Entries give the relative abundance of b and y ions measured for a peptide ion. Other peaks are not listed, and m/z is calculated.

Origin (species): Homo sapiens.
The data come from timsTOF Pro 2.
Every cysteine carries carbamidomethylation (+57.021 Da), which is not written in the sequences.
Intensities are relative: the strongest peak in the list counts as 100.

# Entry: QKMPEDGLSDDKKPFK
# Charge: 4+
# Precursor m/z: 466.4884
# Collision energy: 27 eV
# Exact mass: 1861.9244
ProductMz;RelativeIntensity;ion
294.181;39;y2
381.729;44;y6 2+
388.201;32;b3
391.234;99;y3
439.243;62;y7 2+
450.218;55;b8 2+
482.759;100;y8 2+
485.254;22;b4
519.329;82;y4
551.248;10;b10 2+
567.811;25;y10 2+
625.325;81;y11 2+
647.424;54;y5
689.846;56;y12 2+
729.324;12;b6
738.372;47;y13 2+
762.451;33;y6
877.478;37;y7
964.510;11;y8
1077.594;12;y9
1378.685;36;y12
//

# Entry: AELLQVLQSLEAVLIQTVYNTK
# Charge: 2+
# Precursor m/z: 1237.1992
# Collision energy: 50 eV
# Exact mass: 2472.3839
ProductMz;RelativeIntensity;ion
362.203;32;y3
427.255;21;b4
525.267;90;y4
555.314;100;b5
624.335;39;y5
654.382;62;b6
725.383;50;y6
767.466;57;b7
853.441;52;y7
895.525;32;b8
966.525;9;y8
982.557;19;b9
1079.609;29;y9
1178.678;22;y10
1224.683;8;b11
1249.715;9;y11
1295.721;39;b12
1378.758;35;y12
1394.789;18;b13
1491.842;34;y13
1507.873;20;b14
1578.874;50;y14
1620.957;27;b15
//

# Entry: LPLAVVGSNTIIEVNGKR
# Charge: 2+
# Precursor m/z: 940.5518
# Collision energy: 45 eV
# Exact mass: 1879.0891
ProductMz;RelativeIntensity;ion
395.265;26;b4
573.347;24;y5
593.402;48;b6
1287.702;100;y12
1386.770;61;y13
//

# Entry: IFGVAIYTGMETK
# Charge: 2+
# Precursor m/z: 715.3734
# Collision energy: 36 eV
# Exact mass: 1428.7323
ProductMz;RelativeIntensity;ion
248.160;41;y2
261.160;36;b2
318.181;64;b3
417.250;40;b4
488.287;35;b5
508.244;34;y4
666.313;55;y6
829.376;100;y7
942.460;13;y8
1013.497;52;y9
1112.566;94;y10
1169.587;12;y11
//

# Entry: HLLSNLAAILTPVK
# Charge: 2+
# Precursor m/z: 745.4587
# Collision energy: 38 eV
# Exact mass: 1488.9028
ProductMz;RelativeIntensity;ion
343.234;86;y3
364.234;84;b3
565.309;42;b5
678.393;100;b6
933.552;68;b9
1046.636;77;b10
1126.683;35;y11
1147.683;21;b11
1239.767;21;y12
//

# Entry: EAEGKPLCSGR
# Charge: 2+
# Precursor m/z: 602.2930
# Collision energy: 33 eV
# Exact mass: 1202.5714
ProductMz;RelativeIntensity;ion
201.087;8;b2
319.172;34;y3
387.151;30;b4
479.203;41;y4
515.246;8;b5
592.287;46;y5
689.340;100;y6
725.383;18;b7
817.435;36;y7
874.456;58;y8
1029.467;39;b10
//

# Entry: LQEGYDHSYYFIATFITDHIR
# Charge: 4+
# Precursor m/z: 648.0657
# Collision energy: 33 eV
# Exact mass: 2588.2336
ProductMz;RelativeIntensity;ion
242.150;7;b2
288.203;15;y2
377.714;37;y6 2+
422.185;14;b7 2+
425.262;94;y3
451.248;82;y7 2+
501.772;24;y8 2+
537.291;20;y9 2+
540.289;71;y4
547.233;16;b9 2+
628.765;34;b10 2+
641.337;100;y5
702.299;27;b11 2+
754.421;88;y6
901.489;41;y7
1002.537;27;y8
1073.574;30;y9
1093.458;29;b9
1186.658;31;y10
1256.522;15;b10
1333.726;7;y11
1403.590;7;b11
1496.790;35;y12
//

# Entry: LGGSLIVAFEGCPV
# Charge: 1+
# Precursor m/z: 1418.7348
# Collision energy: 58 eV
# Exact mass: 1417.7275
ProductMz;RelativeIntensity;ion
315.166;14;b4
375.170;11;y3
428.250;10;b5
432.191;3;y4
541.334;11;b6
640.403;12;b7
708.302;34;y6
711.440;49;b8
779.339;38;y7
858.508;46;b9
878.408;7;y8
987.551;35;b10
991.492;14;y9
1044.572;19;b11
1104.576;3;y10
1191.608;3;y11
1204.603;100;b12
1248.629;8;y12
1301.656;4;b13
1305.651;18;y13
//

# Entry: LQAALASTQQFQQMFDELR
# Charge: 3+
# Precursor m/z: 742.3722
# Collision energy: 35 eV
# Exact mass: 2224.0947
ProductMz;RelativeIntensity;ion
288.203;15;y2
384.224;69;b4
417.246;49;y3
568.345;59;b6
607.287;29;y9 2+
671.316;100;y10 2+
679.341;29;y5
810.381;37;y6
829.386;30;y13 2+
921.446;30;y15 2+
938.440;34;y7
1066.499;29;y8
1287.669;51;b12
//